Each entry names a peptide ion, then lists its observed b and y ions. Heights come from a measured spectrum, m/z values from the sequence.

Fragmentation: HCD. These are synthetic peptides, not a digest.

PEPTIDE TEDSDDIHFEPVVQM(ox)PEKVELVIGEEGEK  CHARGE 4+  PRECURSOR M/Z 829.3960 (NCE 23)
147.113 ... 5% (y(1))
231.098 ... 39% (b(2))
333.177 ... 3% (y(3))
346.124 ... 6% (b(3))
381.187 ... 2% (y(7)++)
433.157 ... 1% (b(4))
462.219 ... 2% (y(4))
595.236 ... 2% (b(10)++)
643.762 ... 1% (b(11)++)
648.284 ... 15% (y(6))
663.210 ... 2% (b(6))
665.367 ... 2% (y(12)++)
693.296 ... 3% (b(12)++)
709.373 ... 2% (y(19)+++)
742.831 ... 1% (b(13)++)
761.368 ... 12% (y(7))
778.414 ... 7% (y(14)++)
781.355 ... 1% (b(20)+++)
847.096 ... 6% (y(22)+++)
851.932 ... 4% (y(15)++)
860.436 ... 5% (y(8))
880.378 ... 3% (b(15)++)
884.791 ... 7% (y(23)+++)
915.961 ... 4% (y(16)++)
923.133 ... 2% (y(24)+++)
965.496 ... 7% (y(17)++)
973.520 ... 3% (y(9))
990.486 ... 13% (y(26)+++)
1015.030 ... 3% (y(18)++)
1028.829 ... 100% (y(27)+++)
1057.473 ... 2% (b(18)++)
1063.556 ... 15% (y(19)++)
1071.843 ... 10% (y(28)+++)
1102.563 ... 4% (y(10))
1107.007 ... 1% (b(19)++)
1128.077 ... 6% (y(20)++)
1171.528 ... 3% (b(20)++)
1189.464 ... 1% (b(10))
1201.612 ... 10% (y(21)++)
1201.631 ... 10% (y(11))
1228.070 ... 1% (b(21)++)
1270.141 ... 3% (y(22)++)
1385.586 ... 2% (b(12))
1555.821 ... 3% (y(14))

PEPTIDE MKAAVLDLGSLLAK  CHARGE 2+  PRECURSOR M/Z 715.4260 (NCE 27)
147.113 ... 10% (y(1))
218.150 ... 19% (y(2))
260.143 ... 61% (b(2))
331.180 ... 33% (b(3))
331.234 ... 9% (y(3))
402.217 ... 24% (b(4))
444.318 ... 4% (y(4))
501.285 ... 42% (b(5))
531.350 ... 5% (y(5))
550.313 ... 1% (b(11)++)
588.372 ... 23% (y(6))
606.855 ... 1% (b(12)++)
614.369 ... 22% (b(6))
642.373 ... 1% (b(13)++)
649.906 ... 34% (y(13)++)
701.456 ... 27% (y(7))
729.396 ... 12% (b(7))
816.483 ... 42% (y(8))
842.480 ... 9% (b(8))
899.502 ... 2% (b(9))
929.567 ... 89% (y(9))
986.534 ... 3% (b(10))
1028.635 ... 45% (y(10))
1099.672 ... 47% (y(11))
1170.709 ... 100% (y(12))
1212.702 ... 7% (b(12))
1283.739 ... 5% (b(13))
1298.804 ... 3% (y(13))

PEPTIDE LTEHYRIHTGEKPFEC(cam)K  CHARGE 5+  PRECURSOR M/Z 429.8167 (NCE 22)
147.113 ... 6% (y(1))
215.139 ... 45% (b(2))
241.124 ... 5% (b(4)++)
307.143 ... 24% (y(2))
340.657 ... 61% (y(5)++)
344.182 ... 15% (b(3))
350.854 ... 15% (b(8)+++)
365.843 ... 58% (y(9)+++)
384.537 ... 9% (b(9)+++)
400.706 ... 3% (b(6)++)
404.705 ... 5% (y(6)++)
436.186 ... 8% (y(3))
457.248 ... 3% (b(7)++)
469.226 ... 21% (y(7)++)
481.241 ... 3% (b(4))
497.737 ... 100% (y(8)++)
501.258 ... 20% (y(12)+++)
525.778 ... 33% (b(8)++)
548.261 ... 39% (y(9)++)
555.612 ... 53% (y(13)+++)
583.254 ... 11% (y(4))
601.298 ... 69% (y(14)+++)
644.312 ... 4% (y(15)+++)
680.307 ... 15% (y(5))

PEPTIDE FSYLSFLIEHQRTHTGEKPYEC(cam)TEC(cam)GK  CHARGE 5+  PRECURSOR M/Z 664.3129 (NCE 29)
147.113 ... 13% (y(1))
204.134 ... 12% (y(2))
235.108 ... 94% (b(2))
398.171 ... 16% (b(3))
511.255 ... 8% (b(4))
572.226 ... 32% (y(9)++)
594.255 ... 9% (y(5))
619.316 ... 4% (b(10)++)
636.273 ... 8% (y(10)++)
651.625 ... 4% (y(16)+++)
683.346 ... 4% (b(11)++)
694.311 ... 21% (y(17)+++)
729.305 ... 4% (y(12)++)
739.997 ... 38% (y(18)+++)
754.286 ... 11% (y(6))
779.829 ... 10% (y(13)++)
783.011 ... 48% (y(19)+++)
812.410 ... 8% (b(20)+++)
820.706 ... 65% (y(20)+++)
858.401 ... 63% (y(21)+++)
883.328 ... 8% (y(7))
907.423 ... 35% (y(22)+++)
936.434 ... 100% (y(23)+++)
974.129 ... 30% (y(24)+++)
1143.445 ... 21% (y(9))

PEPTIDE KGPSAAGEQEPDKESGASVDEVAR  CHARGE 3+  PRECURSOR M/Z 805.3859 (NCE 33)
175.119 ... 17% (y(1))
186.124 ... 7% (b(2))
246.156 ... 6% (y(2))
285.156 ... 4% (b(7)++)
345.224 ... 12% (y(3))
349.677 ... 3% (b(8)++)
370.208 ... 4% (b(4))
441.246 ... 10% (b(5))
474.267 ... 37% (y(4))
478.228 ... 3% (b(10)++)
512.283 ... 13% (b(6))
569.304 ... 5% (b(7))
589.294 ... 19% (y(5))
624.315 ... 24% (y(12)++)
681.828 ... 3% (y(13)++)
688.362 ... 14% (y(6))
698.347 ... 23% (b(8))
712.836 ... 25% (b(14)++)
730.355 ... 49% (y(14)++)
756.352 ... 10% (b(15)++)
775.394 ... 40% (y(7))
784.863 ... 4% (b(16)++)
820.382 ... 6% (b(17)++)
826.405 ... 21% (b(9))
846.432 ... 21% (y(8))
858.905 ... 6% (y(16)++)
903.453 ... 43% (y(9))
913.432 ... 6% (b(19)++)
923.427 ... 4% (y(17)++)
951.937 ... 17% (y(18)++)
955.448 ... 64% (b(10))
970.945 ... 7% (b(20)++)
987.456 ... 28% (y(19)++)
990.485 ... 100% (y(10))
1022.975 ... 11% (y(20)++)
1066.491 ... 11% (y(21)++)
1115.017 ... 14% (y(22)++)
1119.528 ... 54% (y(11))
1120.519 ... 27% (b(23)++)
1143.528 ... 26% (y(23)++)
1167.528 ... 21% (b(12))
1247.623 ... 9% (y(12))
1362.650 ... 5% (y(13))
1459.702 ... 25% (y(14))

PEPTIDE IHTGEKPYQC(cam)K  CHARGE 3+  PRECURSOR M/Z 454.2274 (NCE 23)
147.113 ... 1% (y(1))
251.150 ... 30% (b(2))
307.143 ... 1% (y(2))
348.163 ... 16% (y(5)++)
352.198 ... 4% (b(3))
382.208 ... 1% (b(7)++)
412.210 ... 2% (y(6)++)
435.202 ... 3% (y(3))
476.731 ... 1% (y(7)++)
505.242 ... 11% (y(8)++)
538.262 ... 4% (b(5))
555.766 ... 100% (y(9)++)
598.265 ... 2% (y(4))
607.785 ... 2% (b(10)++)
624.296 ... 14% (y(10)++)
666.357 ... 4% (b(6))
695.318 ... 10% (y(5))

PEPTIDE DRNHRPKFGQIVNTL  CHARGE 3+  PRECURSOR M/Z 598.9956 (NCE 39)
132.102 ... 35% (y(1))
233.150 ... 41% (y(2))
272.135 ... 10% (b(2))
340.173 ... 6% (b(5)++)
347.193 ... 3% (y(3))
386.178 ... 7% (b(3))
452.747 ... 6% (b(7)++)
523.237 ... 6% (b(4))
526.281 ... 4% (b(8)++)
554.792 ... 27% (b(9)++)
618.821 ... 100% (b(10)++)
675.363 ... 37% (b(11)++)
679.338 ... 9% (b(5))
724.897 ... 21% (b(12)++)
776.391 ... 5% (b(6))
781.919 ... 35% (b(13)++)
891.493 ... 3% (y(8))

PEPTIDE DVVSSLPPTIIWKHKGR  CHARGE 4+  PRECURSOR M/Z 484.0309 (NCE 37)
175.119 ... 56% (y(1))
215.103 ... 42% (b(2))
232.140 ... 13% (y(2))
249.151 ... 10% (y(4)++)
314.171 ... 12% (b(3))
360.235 ... 13% (y(3))
401.203 ... 4% (b(4))
406.238 ... 7% (y(6)++)
412.584 ... 11% (y(10)+++)
444.935 ... 31% (y(11)+++)
462.780 ... 16% (y(7)++)
497.294 ... 31% (y(4))
519.322 ... 15% (y(8)++)
569.846 ... 18% (y(9)++)
618.372 ... 54% (y(10)++)
625.389 ... 19% (y(5))
666.899 ... 100% (y(11)++)
811.469 ... 33% (y(6))
924.553 ... 20% (y(7))
1037.637 ... 6% (y(8))
1138.684 ... 7% (y(9))
1235.737 ... 9% (y(10))

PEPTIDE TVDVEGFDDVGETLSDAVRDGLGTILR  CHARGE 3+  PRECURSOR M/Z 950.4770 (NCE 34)
175.119 ... 52% (y(1))
201.123 ... 57% (b(2))
288.203 ... 6% (y(2))
316.150 ... 86% (b(3))
415.219 ... 9% (b(4))
585.851 ... 31% (y(11)++)
686.881 ... 14% (y(13)++)
729.462 ... 100% (y(7))
793.947 ... 16% (y(15)++)
844.489 ... 16% (y(8))
886.979 ... 45% (y(17)++)
936.513 ... 49% (y(18)++)
994.026 ... 27% (y(19)++)
1051.540 ... 21% (y(20)++)
1125.074 ... 13% (y(21)++)
1153.585 ... 54% (y(22)++)
1218.106 ... 29% (y(23)++)
1325.154 ... 16% (y(25)++)